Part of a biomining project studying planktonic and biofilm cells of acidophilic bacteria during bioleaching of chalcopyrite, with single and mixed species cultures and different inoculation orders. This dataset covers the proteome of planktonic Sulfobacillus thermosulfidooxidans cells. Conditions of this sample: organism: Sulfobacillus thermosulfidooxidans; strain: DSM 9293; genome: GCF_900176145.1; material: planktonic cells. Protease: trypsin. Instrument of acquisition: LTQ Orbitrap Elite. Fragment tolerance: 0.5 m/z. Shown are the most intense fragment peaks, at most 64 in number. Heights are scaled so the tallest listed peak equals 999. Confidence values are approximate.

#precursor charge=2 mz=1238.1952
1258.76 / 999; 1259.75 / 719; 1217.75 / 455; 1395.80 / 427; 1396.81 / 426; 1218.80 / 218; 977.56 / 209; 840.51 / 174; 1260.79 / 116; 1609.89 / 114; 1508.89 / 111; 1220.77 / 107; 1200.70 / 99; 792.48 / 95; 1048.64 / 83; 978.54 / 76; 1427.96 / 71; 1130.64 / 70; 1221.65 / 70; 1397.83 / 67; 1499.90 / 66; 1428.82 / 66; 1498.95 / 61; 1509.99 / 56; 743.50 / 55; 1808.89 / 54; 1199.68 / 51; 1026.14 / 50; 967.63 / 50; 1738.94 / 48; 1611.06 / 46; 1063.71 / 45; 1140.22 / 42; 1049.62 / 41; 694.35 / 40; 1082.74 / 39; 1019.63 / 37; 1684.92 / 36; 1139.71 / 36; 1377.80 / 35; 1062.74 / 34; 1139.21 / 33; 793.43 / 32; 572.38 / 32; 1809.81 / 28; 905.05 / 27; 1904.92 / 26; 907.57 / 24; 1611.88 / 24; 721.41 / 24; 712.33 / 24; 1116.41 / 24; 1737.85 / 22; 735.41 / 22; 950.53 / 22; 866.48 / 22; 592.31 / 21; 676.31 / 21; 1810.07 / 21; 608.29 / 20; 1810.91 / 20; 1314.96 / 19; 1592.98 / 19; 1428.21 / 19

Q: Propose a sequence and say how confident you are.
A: VVLLGNAAQTLHPLAGQGYNLGLR
Conf.: very strong

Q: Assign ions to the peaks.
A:
y12	1258.76
y12 isotope	1259.75
b12	1217.75
y13	1395.80
y13 isotope	1396.81
b12 isotope	1218.80
y9	977.56
y15	1609.89
y14	1508.89
b12-NH3	1200.70
y7	792.48
y10	1048.64
y9 isotope	978.54
b14	1427.96
b15 isotope	1499.90
b15	1498.95
y14 isotope	1509.99
b12-H2O	1199.68
y20++	1026.14
b10	967.63
y15 isotope	1611.06
b11-NH3	1063.71
y10 isotope	1049.62
y21++	1082.74
y13-H2O	1377.80
b11-H2O	1062.74
y22++	1139.21
y7 isotope	793.43
y5	572.38
y17++	905.05
b8-NH3	721.41
y6	735.41
b10-NH3	950.53
b9	866.48
y15-NH3	1592.98

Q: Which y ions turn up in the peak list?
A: y5, y6, y7, y9, y10, y12, y13, y14, y15, y17, y20, y21 and y22.

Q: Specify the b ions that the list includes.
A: b9, b10, b12, b14 and b15.